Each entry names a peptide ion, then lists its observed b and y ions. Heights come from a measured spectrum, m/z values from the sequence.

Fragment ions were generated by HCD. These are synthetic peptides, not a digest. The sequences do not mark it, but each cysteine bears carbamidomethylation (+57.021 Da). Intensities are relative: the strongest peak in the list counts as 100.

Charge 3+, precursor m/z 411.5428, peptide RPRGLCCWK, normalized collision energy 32
1. (147.113, 73) "y1"
2. (205.635, 12) "b3^2"
3. (254.161, 13) "b2"
4. (290.688, 11) "b5^2"
5. (327.130, 3) "y4^2"
6. (333.192, 21) "y2"
7. (370.703, 68) "b6^2"
8. (410.262, 4) "b3"
9. (450.718, 100) "b7^2"
10. (493.223, 9) "y3"
11. (538.760, 40) "y8^2"
12. (543.758, 35) "b8^2"
13. (823.359, 8) "y6"
14. (1076.513, 6) "y8"

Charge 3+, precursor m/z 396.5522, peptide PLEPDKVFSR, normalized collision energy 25
1. (175.119, 5) "y1"
2. (205.113, 1) "y3^2"
3. (211.144, 25) "b2"
4. (254.648, 7) "y4^2"
5. (262.151, 17) "y2"
6. (318.695, 12) "y5^2"
7. (340.187, 29) "b3"
8. (340.684, 2) "b6^2"
9. (390.219, 10) "b7^2"
10. (409.219, 100) "y3"
11. (424.735, 80) "y7^2"
12. (437.239, 2) "b4"
13. (489.256, 13) "y8^2"
14. (508.288, 51) "y4"
15. (545.798, 27) "y9^2"
16. (552.266, 17) "b5"
17. (636.383, 7) "y5"
18. (680.361, 10) "b6"
19. (751.410, 5) "y6"
20. (848.462, 17) "y7"

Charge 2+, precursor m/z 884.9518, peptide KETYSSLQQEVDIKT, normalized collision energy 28
1. (248.160, 100) "y2"
2. (258.145, 20) "b2"
3. (359.193, 16) "b3"
4. (361.245, 51) "y3"
5. (476.271, 35) "y4"
6. (522.256, 20) "b4"
7. (533.264, 6) "b9^2"
8. (575.340, 16) "y5"
9. (597.786, 22) "b10^2"
10. (609.288, 14) "b5"
11. (647.320, 6) "b11^2"
12. (696.320, 18) "b6"
13. (704.383, 10) "y6"
14. (704.833, 22) "b12^2"
15. (809.404, 29) "b7"
16. (825.423, 8) "b14^2"
17. (832.441, 12) "y7"
18. (937.463, 33) "b8"
19. (960.500, 14) "y8"
20. (1065.521, 20) "b9"
21. (1073.584, 8) "y9"
22. (1160.616, 20) "y10"
23. (1194.564, 20) "b10"
24. (1247.648, 22) "y11"
25. (1293.632, 20) "b11"
26. (1408.659, 41) "b12"
27. (1410.711, 8) "y12"
28. (1511.759, 10) "y13"
29. (1521.743, 20) "b13"

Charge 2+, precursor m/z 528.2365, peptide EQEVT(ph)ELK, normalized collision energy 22
1. (147.113, 18) "y1"
2. (258.108, 14) "b2"
3. (260.197, 17) "y2"
4. (387.151, 5) "b3"
5. (389.239, 8) "y3"
6. (399.686, 3) "y6^2"
7. (463.715, 5) "y7^2"
8. (570.253, 100) "y4"
9. (669.322, 37) "y5"
10. (798.365, 49) "y6"

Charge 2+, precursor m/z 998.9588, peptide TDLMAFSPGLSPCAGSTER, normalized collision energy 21
1. (175.119, 2) "y1"
2. (330.166, 8) "b3"
3. (461.206, 6) "b4"
4. (532.244, 14) "b5"
5. (549.263, 5) "y5"
6. (616.290, 6) "y12^2"
7. (659.806, 6) "y13^2"
8. (679.312, 19) "b6"
9. (733.341, 4) "y14^2"
10. (766.344, 34) "b7"
11. (768.859, 4) "y15^2"
12. (834.379, 7) "y16^2"
13. (877.383, 25) "y8"
14. (890.921, 2) "y17^2"
15. (964.415, 31) "y9"
16. (1033.502, 11) "b10"
17. (1077.499, 3) "y10"
18. (1120.534, 10) "b11"
19. (1134.521, 5) "y11"
20. (1231.574, 100) "y12"
21. (1318.606, 49) "y13"
22. (1465.674, 19) "y14"
23. (1536.711, 10) "y15"

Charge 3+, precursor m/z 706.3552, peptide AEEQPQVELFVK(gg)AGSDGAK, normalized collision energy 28
1. (147.113, 3) "y1"
2. (201.087, 27) "b2"
3. (275.171, 5) "y3"
4. (330.130, 10) "b3"
5. (390.198, 2) "y4"
6. (424.217, 7) "y8^2"
7. (458.188, 9) "b4"
8. (473.751, 7) "y9^2"
9. (477.230, 2) "y5"
10. (534.252, 14) "y6"
11. (547.285, 6) "y10^2"
12. (603.828, 3) "y11^2"
13. (605.289, 21) "y7"
14. (668.349, 4) "y12^2"
15. (717.883, 3) "y13^2"
16. (781.912, 1) "y14^2"
17. (782.368, 3) "b7"
18. (830.439, 100) "y15^2"
19. (847.427, 20) "y8"
20. (894.468, 4) "y16^2"
21. (911.411, 3) "b8"
22. (946.495, 12) "y9"
23. (958.989, 6) "y17^2"
24. (1024.495, 4) "b9"
25. (1093.564, 12) "y10"
26. (1171.563, 2) "b10"
27. (1206.648, 6) "y11"
28. (1335.690, 8) "y12"
29. (1434.759, 5) "y13"
30. (1659.870, 2) "y15"

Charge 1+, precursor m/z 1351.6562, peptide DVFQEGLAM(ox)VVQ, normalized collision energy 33
1. (147.076, 29) "y1"
2. (215.103, 26) "b2"
3. (246.145, 58) "y2"
4. (345.213, 15) "y3"
5. (362.171, 36) "b3"
6. (490.230, 39) "b4"
7. (492.249, 32) "y4"
8. (563.286, 18) "y5"
9. (619.272, 58) "b5"
10. (676.294, 89) "b6"
11. (733.391, 9) "y7"
12. (789.378, 73) "b7"
13. (860.415, 100) "b8"
14. (862.434, 4) "y8"
15. (1007.450, 44) "b9"
16. (1106.519, 12) "b10"
17. (1205.587, 2) "b11"

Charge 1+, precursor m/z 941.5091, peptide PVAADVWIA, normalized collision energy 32
1. (197.128, 24) "b2"
2. (268.166, 36) "b3"
3. (339.203, 20) "b4"
4. (454.230, 100) "b5"
5. (553.298, 41) "b6"
6. (739.377, 18) "b7"
7. (852.461, 11) "b8"